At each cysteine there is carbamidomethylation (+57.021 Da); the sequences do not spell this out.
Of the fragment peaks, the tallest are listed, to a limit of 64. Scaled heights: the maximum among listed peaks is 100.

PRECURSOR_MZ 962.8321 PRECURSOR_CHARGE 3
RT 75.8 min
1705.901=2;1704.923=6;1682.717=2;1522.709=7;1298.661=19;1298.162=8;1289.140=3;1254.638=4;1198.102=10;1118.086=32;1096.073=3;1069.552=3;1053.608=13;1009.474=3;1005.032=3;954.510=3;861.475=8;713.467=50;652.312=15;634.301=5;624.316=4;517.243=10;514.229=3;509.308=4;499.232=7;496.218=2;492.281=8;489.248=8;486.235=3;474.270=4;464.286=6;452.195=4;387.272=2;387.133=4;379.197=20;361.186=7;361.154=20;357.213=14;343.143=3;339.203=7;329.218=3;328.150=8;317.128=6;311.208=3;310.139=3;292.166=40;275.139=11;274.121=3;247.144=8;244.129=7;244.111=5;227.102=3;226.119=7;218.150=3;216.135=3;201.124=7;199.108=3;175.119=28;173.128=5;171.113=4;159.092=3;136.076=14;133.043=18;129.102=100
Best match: YKSLCPETWPTWAGRPQDGVAVLVR (prob. 99%)
Error: +3.4 ppm
Matched intensity: 69%
Bonds covered: 12 of 24
From protein: Unconventional myosin-Ic (MYO1C, O00159)
Taxon: Homo sapiens
Precursor neutral mass: 2885.474 Da
Residues the ladder does not order: Y1-K2, P10-R15, P16-D18, G19-V22, L23-V24
Peaks accounted for: 133.043 is imm. C(cam), 136.076 is imm. Y, 159.092 is imm. W, 171.113 is internal-VA, 173.128 is internal-SL-CO, 175.119 is y1, 199.108 is internal-PT, 201.124 is internal-SL, 216.135 is internal-KS, 226.119 is internal-PQ, 227.102 is internal-PE, 274.121 is internal-LC, 275.139 is b2-NH3, 292.166 is b2, 310.139 is internal-PET-H2O, 311.208 is internal-KSL-H2O, 328.150 is internal-PET, 329.218 is internal-KSL, 343.143 is internal-SLC-H2O, 361.154 is internal-SLC, 361.186 is b3-H2O, 379.197 is b3, 387.133 is internal-CPE, 387.272 is y3, 464.286 is a4, 474.270 is b4-H2O, 486.235 is internal-TWPT, 489.248 is internal-KSLC, 492.281 is b4, 514.229 is internal-PETW, 624.316 is a5, 634.301 is b5-H2O, 652.312 is b5, 713.467 is y7, 861.475 is y16 2+, 954.510 is y17 2+, 1005.032 is y18 2+, 1053.608 is y10, 1069.552 is y19 2+, 1118.086 is y20 2+, 1198.102 is y21 2+, 1254.638 is y22 2+, 1298.162 is y23 2+, 1298.661 is y23 2+ isotope, 1704.923 is y16-NH3

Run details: Material from Homo sapiens was analysed. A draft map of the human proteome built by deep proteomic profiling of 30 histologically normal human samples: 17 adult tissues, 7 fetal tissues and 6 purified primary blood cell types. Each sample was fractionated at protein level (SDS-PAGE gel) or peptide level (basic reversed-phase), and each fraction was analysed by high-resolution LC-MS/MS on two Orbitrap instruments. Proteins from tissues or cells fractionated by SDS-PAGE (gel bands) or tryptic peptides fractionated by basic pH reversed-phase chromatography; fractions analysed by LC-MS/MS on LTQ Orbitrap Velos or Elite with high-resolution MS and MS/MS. Experimental condition: clinical group: histologically normal; time: adult; material: rectum; extract: basic reversed-phase peptide fractionation; method: basic reversed-phase fractionation, LTQ Orbitrap Elite; fraction: 02. Digestion protease: trypsin. For these spectra the fragmentation method was HCD.